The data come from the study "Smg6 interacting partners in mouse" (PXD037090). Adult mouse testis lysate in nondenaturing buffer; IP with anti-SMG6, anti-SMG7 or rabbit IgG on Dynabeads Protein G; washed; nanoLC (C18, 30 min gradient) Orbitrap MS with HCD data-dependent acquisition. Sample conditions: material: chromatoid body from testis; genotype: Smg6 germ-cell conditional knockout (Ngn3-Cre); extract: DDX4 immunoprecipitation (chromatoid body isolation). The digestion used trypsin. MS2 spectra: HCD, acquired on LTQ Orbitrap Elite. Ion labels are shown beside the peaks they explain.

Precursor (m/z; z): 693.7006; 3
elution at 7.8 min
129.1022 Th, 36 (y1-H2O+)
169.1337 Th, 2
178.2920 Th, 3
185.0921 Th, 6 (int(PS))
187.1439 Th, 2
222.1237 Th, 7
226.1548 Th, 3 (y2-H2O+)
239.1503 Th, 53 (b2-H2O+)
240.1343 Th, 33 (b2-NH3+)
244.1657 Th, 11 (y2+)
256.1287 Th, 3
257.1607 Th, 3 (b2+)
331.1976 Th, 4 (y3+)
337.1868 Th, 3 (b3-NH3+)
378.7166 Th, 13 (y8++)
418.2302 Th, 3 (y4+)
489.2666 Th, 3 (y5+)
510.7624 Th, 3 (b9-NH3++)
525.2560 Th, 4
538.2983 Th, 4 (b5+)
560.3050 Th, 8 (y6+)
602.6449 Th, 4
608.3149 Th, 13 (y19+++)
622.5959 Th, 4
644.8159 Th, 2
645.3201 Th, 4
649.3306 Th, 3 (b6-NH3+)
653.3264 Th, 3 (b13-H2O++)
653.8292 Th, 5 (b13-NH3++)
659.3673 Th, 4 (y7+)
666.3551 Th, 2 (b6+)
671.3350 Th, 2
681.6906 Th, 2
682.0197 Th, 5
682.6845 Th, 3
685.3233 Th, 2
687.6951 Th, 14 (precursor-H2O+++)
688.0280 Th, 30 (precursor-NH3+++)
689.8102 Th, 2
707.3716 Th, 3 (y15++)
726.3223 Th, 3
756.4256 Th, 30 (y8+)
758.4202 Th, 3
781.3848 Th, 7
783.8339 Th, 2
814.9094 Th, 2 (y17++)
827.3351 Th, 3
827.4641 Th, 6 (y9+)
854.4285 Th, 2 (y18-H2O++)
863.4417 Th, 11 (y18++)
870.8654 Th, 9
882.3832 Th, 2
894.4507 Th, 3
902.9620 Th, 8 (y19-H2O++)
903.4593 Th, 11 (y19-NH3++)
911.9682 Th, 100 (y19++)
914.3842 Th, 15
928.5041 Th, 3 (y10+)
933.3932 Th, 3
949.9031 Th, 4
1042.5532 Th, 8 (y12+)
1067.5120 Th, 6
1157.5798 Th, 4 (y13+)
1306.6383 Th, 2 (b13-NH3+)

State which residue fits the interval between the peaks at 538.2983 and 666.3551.
Observed 128.0568, residue mass 128.0586, matched to glutamine (Q).

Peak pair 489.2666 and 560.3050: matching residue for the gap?
Delta = 71.0384; match: alanine (A) (residue mass 71.0371).

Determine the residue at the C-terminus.
Residue: lysine (K).

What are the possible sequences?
{"QKPPSQKQDGGTAPVAASSPK": 0.99}